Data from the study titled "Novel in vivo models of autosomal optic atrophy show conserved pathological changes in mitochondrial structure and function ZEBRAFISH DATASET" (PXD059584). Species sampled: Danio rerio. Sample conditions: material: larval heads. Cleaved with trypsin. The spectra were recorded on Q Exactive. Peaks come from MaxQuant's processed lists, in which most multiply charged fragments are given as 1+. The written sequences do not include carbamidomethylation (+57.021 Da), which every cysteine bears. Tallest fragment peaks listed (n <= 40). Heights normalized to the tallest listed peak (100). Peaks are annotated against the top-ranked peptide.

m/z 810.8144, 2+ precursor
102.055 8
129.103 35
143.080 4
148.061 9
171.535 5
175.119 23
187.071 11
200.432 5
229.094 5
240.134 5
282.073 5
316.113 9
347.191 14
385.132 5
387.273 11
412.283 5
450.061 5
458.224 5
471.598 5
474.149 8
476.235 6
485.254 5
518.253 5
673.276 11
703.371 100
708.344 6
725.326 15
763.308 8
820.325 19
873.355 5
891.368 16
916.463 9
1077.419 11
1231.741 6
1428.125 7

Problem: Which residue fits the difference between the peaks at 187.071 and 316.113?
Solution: The gap equals 129.042 and corresponds to glutamate (E), which has a residue mass of 129.043.

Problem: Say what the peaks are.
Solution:
y1: 148.06
y3: 347.19
y4: 476.24
y7: 763.31
y8: 820.33
y9: 891.37
y11: 1077.42
b2: 187.07
b3: 316.11
y4-H2O: 458.22
y9-H2O: 873.36
immonium E: 102.06

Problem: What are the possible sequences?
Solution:
* ADENNGEAGGDDEKAE (confidence 0.99)

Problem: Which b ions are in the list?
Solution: b2 and b3.